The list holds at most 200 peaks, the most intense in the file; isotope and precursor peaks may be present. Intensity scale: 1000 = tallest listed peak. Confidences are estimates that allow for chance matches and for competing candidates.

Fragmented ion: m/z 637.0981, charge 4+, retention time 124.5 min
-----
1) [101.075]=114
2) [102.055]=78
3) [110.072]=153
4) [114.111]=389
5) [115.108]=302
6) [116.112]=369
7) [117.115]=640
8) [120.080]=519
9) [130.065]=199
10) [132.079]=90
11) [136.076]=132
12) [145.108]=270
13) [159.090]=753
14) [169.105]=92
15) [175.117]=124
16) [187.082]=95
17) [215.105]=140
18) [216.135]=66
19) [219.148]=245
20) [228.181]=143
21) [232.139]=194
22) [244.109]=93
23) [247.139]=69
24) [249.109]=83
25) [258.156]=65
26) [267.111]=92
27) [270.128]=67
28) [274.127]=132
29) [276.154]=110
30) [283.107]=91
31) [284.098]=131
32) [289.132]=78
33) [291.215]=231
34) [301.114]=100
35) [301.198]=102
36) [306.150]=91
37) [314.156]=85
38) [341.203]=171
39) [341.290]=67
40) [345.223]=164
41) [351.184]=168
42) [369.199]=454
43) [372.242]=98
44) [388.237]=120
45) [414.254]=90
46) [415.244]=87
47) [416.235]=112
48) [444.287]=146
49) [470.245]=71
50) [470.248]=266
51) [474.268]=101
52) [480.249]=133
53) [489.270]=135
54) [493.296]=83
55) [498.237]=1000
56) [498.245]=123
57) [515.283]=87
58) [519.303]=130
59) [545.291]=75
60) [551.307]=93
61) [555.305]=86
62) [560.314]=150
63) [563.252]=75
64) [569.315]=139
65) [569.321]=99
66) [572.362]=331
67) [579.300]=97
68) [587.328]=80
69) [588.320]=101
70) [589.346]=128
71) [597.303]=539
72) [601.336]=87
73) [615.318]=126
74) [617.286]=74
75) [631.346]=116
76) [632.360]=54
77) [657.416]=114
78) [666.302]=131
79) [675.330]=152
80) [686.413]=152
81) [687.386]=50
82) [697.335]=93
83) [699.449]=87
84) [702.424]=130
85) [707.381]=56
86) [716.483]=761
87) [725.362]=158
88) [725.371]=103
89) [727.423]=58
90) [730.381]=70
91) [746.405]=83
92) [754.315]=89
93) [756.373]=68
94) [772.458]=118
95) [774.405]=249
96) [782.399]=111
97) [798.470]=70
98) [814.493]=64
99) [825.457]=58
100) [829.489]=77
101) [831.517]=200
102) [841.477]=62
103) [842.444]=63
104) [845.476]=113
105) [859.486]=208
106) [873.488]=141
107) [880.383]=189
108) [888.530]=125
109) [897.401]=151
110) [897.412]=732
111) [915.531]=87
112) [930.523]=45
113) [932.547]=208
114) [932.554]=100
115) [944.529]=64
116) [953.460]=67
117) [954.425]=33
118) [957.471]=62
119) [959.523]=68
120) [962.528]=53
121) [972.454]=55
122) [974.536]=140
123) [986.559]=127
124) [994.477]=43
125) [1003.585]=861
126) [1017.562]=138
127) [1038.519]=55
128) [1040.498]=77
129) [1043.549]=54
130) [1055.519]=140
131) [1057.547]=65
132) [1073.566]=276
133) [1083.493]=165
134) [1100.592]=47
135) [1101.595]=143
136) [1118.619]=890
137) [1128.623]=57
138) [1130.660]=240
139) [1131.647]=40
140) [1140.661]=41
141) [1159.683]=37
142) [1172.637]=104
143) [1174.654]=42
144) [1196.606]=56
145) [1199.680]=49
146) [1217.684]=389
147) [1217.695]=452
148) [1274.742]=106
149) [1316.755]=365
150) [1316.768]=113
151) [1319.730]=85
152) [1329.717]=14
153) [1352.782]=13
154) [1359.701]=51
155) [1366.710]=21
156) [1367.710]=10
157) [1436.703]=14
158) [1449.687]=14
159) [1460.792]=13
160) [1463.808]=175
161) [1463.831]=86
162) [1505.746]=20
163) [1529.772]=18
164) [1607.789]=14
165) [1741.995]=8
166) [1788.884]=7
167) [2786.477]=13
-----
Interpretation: [+144.1021]-SHEVQGDWFVVDATNK[+144.1021]VLGR
Certainty: high, 90%
Formula: C108[13C]6H177N31[15N]2O33 | Monoisotopic mass: 2544.3329 Da | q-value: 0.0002
Ions assigned:
mz,ion
102.055,Imm-E
110.072,Imm-H
114.111,reporter
115.108,reporter
116.112,reporter
117.115,reporter
120.080,Imm-F
145.108,intact tag
159.090,Imm-W
175.117,y1
232.139,b1
301.114,internal-QGD
341.203,a2
345.223,y3
351.184,b2-H2O
369.199,b2
444.287,y4
470.248,a3
493.296,y8-NH3(2+)
498.245,b3
569.315,a4
579.300,b4-H2O
597.303,b4
699.449,y5-NH3
716.483,y5
725.371,b5
782.399,b6
873.488,y14-H2O(2+)
880.383,b7-NH3
897.412,b7
1083.493,b8
1100.592,y9-NH3
1199.680,y10-NH3

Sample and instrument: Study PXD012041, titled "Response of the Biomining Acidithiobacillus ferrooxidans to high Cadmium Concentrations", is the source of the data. Organism(s): Acidithiobacillus ferrooxidans ATCC 53993. Recorded for this sample: strain: ATCC 53993; material: cells; itraq mix: control (114), adapted to 100 mM CdSO4 (115), 60 min shock in 75 mM CdSO4 (116). Protease for the digest: trypsin. Instrument of acquisition: TripleTOF 5600.